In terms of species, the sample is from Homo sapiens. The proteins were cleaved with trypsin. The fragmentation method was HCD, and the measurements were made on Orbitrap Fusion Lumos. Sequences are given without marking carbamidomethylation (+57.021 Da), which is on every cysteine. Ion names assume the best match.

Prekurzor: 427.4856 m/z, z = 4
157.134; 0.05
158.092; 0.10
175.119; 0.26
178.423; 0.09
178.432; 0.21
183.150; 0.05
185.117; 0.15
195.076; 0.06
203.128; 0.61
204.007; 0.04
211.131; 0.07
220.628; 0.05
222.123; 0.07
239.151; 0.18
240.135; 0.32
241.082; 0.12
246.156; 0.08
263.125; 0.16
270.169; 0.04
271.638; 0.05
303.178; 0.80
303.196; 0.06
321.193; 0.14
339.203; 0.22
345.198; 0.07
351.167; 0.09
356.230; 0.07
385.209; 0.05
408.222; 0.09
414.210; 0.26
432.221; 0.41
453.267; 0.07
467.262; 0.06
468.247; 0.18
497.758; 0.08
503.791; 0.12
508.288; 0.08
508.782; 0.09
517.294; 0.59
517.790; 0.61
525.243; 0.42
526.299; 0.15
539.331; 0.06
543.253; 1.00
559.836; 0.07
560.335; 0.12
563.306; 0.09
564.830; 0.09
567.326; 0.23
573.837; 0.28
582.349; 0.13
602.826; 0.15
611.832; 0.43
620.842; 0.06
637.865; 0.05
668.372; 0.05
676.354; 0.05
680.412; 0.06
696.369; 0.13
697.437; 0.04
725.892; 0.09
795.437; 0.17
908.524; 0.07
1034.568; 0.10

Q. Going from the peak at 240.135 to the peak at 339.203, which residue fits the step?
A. Difference 99.068, in line with valine (V) (residue mass 99.068).

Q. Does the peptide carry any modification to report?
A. Yes, the peptide carries cyclisation to pyroglutamate on the N-terminus.

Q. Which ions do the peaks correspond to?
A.
175.119: y(1) +R
246.156: y(2) +A
303.178: y(3) +G
432.221: y(4) +E
240.135: b(2) +(-17.03)-QK
339.203: b(3) +V
468.247: b(4) +E
453.267: b(8)++
1034.568: b(9) +E
517.790: b(9)++
158.092: y(1)-NH3
414.210: y(4)-H2O
543.253: y(5)-NH3
271.638: y(5)-H2O++
563.306: y(10)-NH3++
611.832: y(11)-NH3++
676.354: y(12)-NH3++
725.892: y(13)-NH3++
222.123: b(2)-H2O
321.193: b(3)-H2O
508.782: b(9)-H2O++
567.326: internal PLRAE
680.412: internal PLRAEL

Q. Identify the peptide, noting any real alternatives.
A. (-17.03)-QKVEPLRAELQEGAR [99%]

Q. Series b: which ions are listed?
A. b2, b3, b4, b8 and b9.

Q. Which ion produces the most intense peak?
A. m/z 543.253 is identified as y(5)-NH3, representing the last 5 residues (QEGAR), charge 1+ after loss of ammonia.

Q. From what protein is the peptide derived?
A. Apolipoprotein A-I (APOA1, P02647), residues 141 to 155.